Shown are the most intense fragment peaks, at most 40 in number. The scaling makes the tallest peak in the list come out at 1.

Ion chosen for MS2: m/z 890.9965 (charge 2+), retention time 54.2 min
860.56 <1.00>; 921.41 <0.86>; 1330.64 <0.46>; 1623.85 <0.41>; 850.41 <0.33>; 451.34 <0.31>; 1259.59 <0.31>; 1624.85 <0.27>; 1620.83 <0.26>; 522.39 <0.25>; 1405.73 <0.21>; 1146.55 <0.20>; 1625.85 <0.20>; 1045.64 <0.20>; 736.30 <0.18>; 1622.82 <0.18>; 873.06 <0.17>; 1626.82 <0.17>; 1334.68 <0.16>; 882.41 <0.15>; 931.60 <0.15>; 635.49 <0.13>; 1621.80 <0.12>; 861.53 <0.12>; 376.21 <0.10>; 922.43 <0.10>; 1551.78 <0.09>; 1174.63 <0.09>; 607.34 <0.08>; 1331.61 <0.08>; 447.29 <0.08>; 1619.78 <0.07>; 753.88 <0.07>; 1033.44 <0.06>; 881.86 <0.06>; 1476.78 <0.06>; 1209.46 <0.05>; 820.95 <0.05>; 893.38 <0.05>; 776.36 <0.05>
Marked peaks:
mz,ion
376.21,b1
447.29,b2
451.34,y1
522.39,y2
607.34,b3
635.49,y3
736.30,b4
850.41,b5
860.56,y5
861.53,y5 iso1
881.86,precursor-H2O^2
893.38,a6
921.41,b6
922.43,b6 iso1
931.60,y6
1045.64,y7
1146.55,b8
1174.63,y8
1259.59,b9
1330.64,b10
1331.61,b10 iso1
1334.68,y9
1405.73,y10
Suggested sequence: [+304.2071]-AAC[+57.0215]ENAPQLAK[+304.2071], 0.99
Modifications: a TMTpro tag on the N-terminus, carbamidomethylation on C3 and a TMTpro tag on K11
Elemental formula: C64[13C]14H131N17[15N]4O23S
Calculated monoisotopic mass: 1779.9798 Da
Precursor mass error: -0.8 ppm
Explained intensity: 69%
Backbone bonds with an ion: 9 of 10
Protein's organism: Streptomyces formicae
Precursor neutral mass: 1779.978 Da

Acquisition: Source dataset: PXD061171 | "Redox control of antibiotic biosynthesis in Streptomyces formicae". Source organism: Streptomyces formicae. Proteins were subjected to digestion with trypsin. Recorded with CID fragmentation (instrument: Orbitrap Eclipse). Fragment tolerance: 0.5 m/z.